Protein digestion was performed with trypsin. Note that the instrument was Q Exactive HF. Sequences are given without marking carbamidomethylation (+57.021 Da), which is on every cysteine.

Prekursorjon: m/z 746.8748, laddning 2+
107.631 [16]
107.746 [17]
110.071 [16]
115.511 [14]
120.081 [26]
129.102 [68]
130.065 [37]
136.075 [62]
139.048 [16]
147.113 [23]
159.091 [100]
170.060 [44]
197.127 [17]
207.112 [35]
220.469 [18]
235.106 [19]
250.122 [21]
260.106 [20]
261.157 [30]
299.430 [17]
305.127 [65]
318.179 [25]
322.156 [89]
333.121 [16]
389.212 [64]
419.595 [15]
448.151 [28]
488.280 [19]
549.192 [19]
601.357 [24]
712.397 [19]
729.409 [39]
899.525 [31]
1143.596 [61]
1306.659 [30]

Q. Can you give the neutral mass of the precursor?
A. 1491.735 Da [(m/z − 1.00728) × 2].

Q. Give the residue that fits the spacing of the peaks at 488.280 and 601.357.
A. The separation is 113.077, consistent with leucine or isoleucine (L/I) at residue mass 113.084.

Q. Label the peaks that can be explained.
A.
| m/z | ion |
|---|---|
| 147.113 | y1 |
| 261.157 | y2 |
| 318.179 | y3 |
| 389.212 | y4 |
| 488.280 | y5 |
| 601.357 | y6 |
| 899.525 | y9 |
| 1143.596 | y11 |
| 1306.659 | y12 |
| 129.102 | y1-H2O |
| 712.397 | y7-NH3 |
| 322.156 | a2 |
| 136.075 | immonium Y |
| 159.091 | immonium W |

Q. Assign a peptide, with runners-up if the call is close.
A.
  WYDEGLQLVAGNK	99%

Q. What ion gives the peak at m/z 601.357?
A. Ion: y6. m/z: 601.357. Corresponds to the last 6 residues (LVAGNK), charge 1+.

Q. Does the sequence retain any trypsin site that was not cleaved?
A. The peptide contains none.